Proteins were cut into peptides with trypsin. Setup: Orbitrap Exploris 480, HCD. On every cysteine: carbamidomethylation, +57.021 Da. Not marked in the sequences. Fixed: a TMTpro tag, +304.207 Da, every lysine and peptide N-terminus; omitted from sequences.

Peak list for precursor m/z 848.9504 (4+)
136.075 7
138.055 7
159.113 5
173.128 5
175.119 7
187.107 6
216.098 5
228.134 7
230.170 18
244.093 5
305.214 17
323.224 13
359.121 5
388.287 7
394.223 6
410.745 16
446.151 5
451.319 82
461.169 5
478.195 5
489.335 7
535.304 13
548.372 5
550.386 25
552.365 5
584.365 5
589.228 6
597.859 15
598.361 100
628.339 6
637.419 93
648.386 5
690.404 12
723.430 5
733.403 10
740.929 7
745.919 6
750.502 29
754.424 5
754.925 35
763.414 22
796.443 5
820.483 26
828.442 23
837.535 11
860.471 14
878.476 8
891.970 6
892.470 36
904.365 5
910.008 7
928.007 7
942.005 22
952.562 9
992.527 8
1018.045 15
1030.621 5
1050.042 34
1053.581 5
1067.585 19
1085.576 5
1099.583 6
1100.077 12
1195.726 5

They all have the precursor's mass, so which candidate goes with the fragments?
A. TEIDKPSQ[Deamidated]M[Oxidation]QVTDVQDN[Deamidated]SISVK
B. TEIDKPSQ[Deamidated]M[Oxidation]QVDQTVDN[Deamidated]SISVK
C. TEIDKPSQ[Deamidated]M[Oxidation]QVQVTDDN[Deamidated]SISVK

Candidate A: TEIDKPSQ[Deamidated]M[Oxidation]QVTDVQDN[Deamidated]SISVK.

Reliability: 95%
Annotation: 159.113 -> internal SV-28, 187.107 -> internal SV, 216.098 -> internal QD-28, 228.134 -> internal QV, 244.093 -> internal QD, 305.214 -> intact tag, 359.121 -> internal QDN[Deamidated], 446.151 -> internal QDN[Deamidated]S, 451.319 -> y1, 461.169 -> internal PSQ[Deamidated]M[Oxidation], 535.304 -> b2, 550.386 -> y2, 589.228 -> internal PSQ[Deamidated]M[Oxidation]Q, 598.361 -> b5(2+), 637.419 -> y3, 648.386 -> b3, 690.404 -> b7(2+), 745.919 -> b8-18(2+), 750.502 -> y4, 754.925 -> b8(2+), 763.414 -> b4, 828.442 -> b9(2+), 837.535 -> y5, 892.470 -> b10(2+), 942.005 -> b11(2+), 952.562 -> y6, 992.527 -> b12(2+), 1050.042 -> b13(2+), 1067.585 -> y7, 1099.583 -> b14(2+), 1100.077 -> b14(2+) isotope, 1195.726 -> b5